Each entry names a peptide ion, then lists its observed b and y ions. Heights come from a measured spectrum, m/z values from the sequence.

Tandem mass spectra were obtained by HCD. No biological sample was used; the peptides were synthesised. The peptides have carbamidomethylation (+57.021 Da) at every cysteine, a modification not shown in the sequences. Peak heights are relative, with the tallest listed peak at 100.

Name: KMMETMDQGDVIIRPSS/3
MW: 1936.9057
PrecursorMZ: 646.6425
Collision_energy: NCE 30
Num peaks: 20
106.050 14 y1
193.082 6 y2
290.135 20 y3
336.706 9 y6(2+)
446.236 32 y4
520.226 8 b4
526.714 5 b9(2+)
536.293 5 y10(2+)
559.320 100 y5
584.228 9 b10(2+)
593.807 13 y11(2+)
621.273 11 b5
672.404 88 y6
752.314 15 b6
771.472 24 y7
867.341 20 b7
886.499 11 y8
943.521 16 y9
1167.448 27 b10
1266.516 12 b11

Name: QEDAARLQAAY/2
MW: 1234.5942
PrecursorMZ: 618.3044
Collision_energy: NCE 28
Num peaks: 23
182.081 100 y1
253.118 48 y2
258.108 24 b2
324.155 11 y3
373.135 6 b3
392.701 10 b7(2+)
444.173 3 b4
452.214 4 y4
456.730 13 b8(2+)
492.249 36 b9(2+)
515.210 1 b5
527.767 29 b10(2+)
565.298 2 y5
671.311 5 b6
721.399 14 y6
784.395 13 b7
792.436 20 y7
863.473 20 y8
912.453 20 b8
978.500 62 y9
983.490 17 b9
1054.528 15 b10
1107.543 10 y10

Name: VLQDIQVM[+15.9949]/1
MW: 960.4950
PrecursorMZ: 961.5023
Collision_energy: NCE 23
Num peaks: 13
166.053 3 y1
213.160 1 b2
265.122 6 y2
341.218 10 b3
393.180 41 y3
456.245 40 b4
506.264 10 y4
569.329 46 b5
621.291 8 y5
697.388 77 b6
749.350 15 y6
796.456 100 b7
862.434 2 y7

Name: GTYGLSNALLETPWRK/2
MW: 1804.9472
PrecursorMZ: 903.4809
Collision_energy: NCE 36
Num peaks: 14
147.113 16 y1
303.214 5 y2
322.140 14 b3
379.161 39 b4
586.346 78 y4
687.394 80 y5
816.436 76 y6
929.520 94 y7
1042.604 89 y8
1113.641 50 y9
1227.684 49 y10
1314.716 100 y11
1427.801 6 y12
1484.822 17 y13

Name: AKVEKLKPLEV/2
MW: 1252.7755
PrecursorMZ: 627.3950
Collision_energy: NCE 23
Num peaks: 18
200.139 33 b2
247.129 6 y2
299.208 14 b3
428.250 13 b4
457.266 43 y4
504.334 19 b9(2+)
527.829 32 y9(2+)
556.345 11 b5
568.856 100 b10(2+)
585.361 16 y5
591.876 13 y10(2+)
669.429 26 b6
698.445 11 y6
797.524 42 b7
826.540 11 y7
955.582 23 y8
1007.661 12 b9
1054.651 50 y9

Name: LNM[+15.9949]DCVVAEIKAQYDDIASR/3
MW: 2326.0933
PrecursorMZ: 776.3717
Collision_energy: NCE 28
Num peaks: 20
175.119 16 y1
228.134 39 b2
262.151 7 y2
446.272 11 y4
490.197 17 b4
561.299 12 y5
583.794 26 y10(2+)
640.336 33 y11(2+)
645.315 10 b11(2+)
676.326 16 y6
704.857 27 y12(2+)
740.376 100 y13(2+)
789.910 93 y14(2+)
919.459 50 y16(2+)
967.448 15 y8
976.973 60 y17(2+)
1038.485 45 y9
1050.490 64 y18(2+)
1107.512 25 y19(2+)
1166.580 15 y10

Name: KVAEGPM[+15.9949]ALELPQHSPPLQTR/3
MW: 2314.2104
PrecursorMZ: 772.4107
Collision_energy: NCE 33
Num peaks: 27
175.119 16 y1
228.171 5 b2
299.208 9 b3
356.211 12 y6(2+)
365.184 3 b7(2+)
400.702 4 b8(2+)
404.225 4 y3
428.250 8 b4
457.244 14 b9(2+)
468.257 14 y8(2+)
580.812 23 y10(2+)
614.362 13 y5
637.354 9 y11(2+)
711.415 100 y6
729.360 3 b7
759.393 4 b14(2+)
798.447 50 y7
935.506 26 y8
944.491 7 y17(2+)
1009.012 5 y18(2+)
1042.524 15 b10
1044.531 9 y19(2+)
1063.564 7 y9
1155.608 13 b11
1160.617 42 y10
1273.701 7 y11
1380.719 7 b13

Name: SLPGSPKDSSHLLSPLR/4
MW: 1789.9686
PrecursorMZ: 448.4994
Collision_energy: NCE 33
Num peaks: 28
175.119 21 y1
193.132 3 y3(2+)
201.123 22 b2
288.203 2 y2
298.176 1 b3
385.256 20 y3
418.261 8 y7(2+)
450.589 6 y12(3+)
461.777 2 y8(2+)
472.288 62 y4
479.600 4 y13(3+)
498.607 3 y14(3+)
505.293 6 y9(2+)
530.958 29 y15(3+)
562.807 11 y10(2+)
585.372 100 y5
603.809 2 b12(2+)
626.854 12 y11(2+)
667.377 1 b7
675.380 34 y12(2+)
698.456 49 y6
718.896 9 y13(2+)
747.407 14 y14(2+)
835.515 7 y7
922.547 4 y8
1009.579 6 y9
1124.606 11 y10
1252.701 2 y11

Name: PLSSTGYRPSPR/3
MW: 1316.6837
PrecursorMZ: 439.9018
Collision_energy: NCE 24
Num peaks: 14
175.119 1 y1
211.144 7 b2
228.632 1 y4(2+)
298.176 1 b3
388.214 1 y6(2+)
416.725 1 y7(2+)
431.725 1 b8(2+)
456.257 2 y4
467.249 1 y8(2+)
486.256 1 b5
510.765 6 y9(2+)
523.767 1 b10(2+)
554.281 100 y10(2+)
610.823 49 y11(2+)

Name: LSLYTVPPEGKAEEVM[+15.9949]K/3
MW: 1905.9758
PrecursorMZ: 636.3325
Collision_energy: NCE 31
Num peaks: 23
147.113 2 y1
201.123 11 b2
294.148 3 y2
314.207 3 b3
393.217 2 y3
454.231 1 y8(2+)
477.271 1 b4
518.753 1 y9(2+)
522.259 1 y4
567.279 6 y10(2+)
615.805 100 y11(2+)
651.302 1 y5
665.340 7 y12(2+)
677.387 1 b6
715.863 7 y13(2+)
722.339 2 y6
797.395 9 y14(2+)
853.937 1 y15(2+)
897.453 2 y16(2+)
907.455 2 y8
1036.498 1 y9
1133.551 6 y10
1230.604 13 y11

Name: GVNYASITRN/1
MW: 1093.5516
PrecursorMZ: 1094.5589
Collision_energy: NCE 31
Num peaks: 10
271.140 24 b3
390.210 16 y3
434.203 20 b4
505.241 24 b5
590.326 14 y5
592.273 26 b6
661.363 12 y6
705.357 12 b7
824.426 13 y7
962.505 100 b9

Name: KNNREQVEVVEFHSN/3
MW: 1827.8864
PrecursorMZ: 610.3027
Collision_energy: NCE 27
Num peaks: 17
133.061 100 y1
220.093 33 y2
357.152 33 y3
385.699 19 b6(2+)
435.233 49 b7(2+)
499.754 63 b8(2+)
504.220 28 y4
549.289 67 b9(2+)
598.823 25 b10(2+)
633.263 32 y5
663.344 72 b11(2+)
732.331 56 y6
736.878 58 b12(2+)
805.408 37 b13(2+)
831.400 29 y7
850.903 79 y14(2+)
960.442 28 y8

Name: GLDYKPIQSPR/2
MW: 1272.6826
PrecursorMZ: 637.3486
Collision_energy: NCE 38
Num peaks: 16
171.113 14 b2
175.119 3 y1
272.172 5 y2
286.140 30 b3
289.153 1 b5(2+)
349.203 3 y6(2+)
359.204 4 y3
413.251 3 y7(2+)
449.203 1 b4
487.262 5 y4
494.782 1 y8(2+)
600.346 5 y5
697.399 100 y6
825.494 14 y7
988.557 6 y8
1103.584 7 y9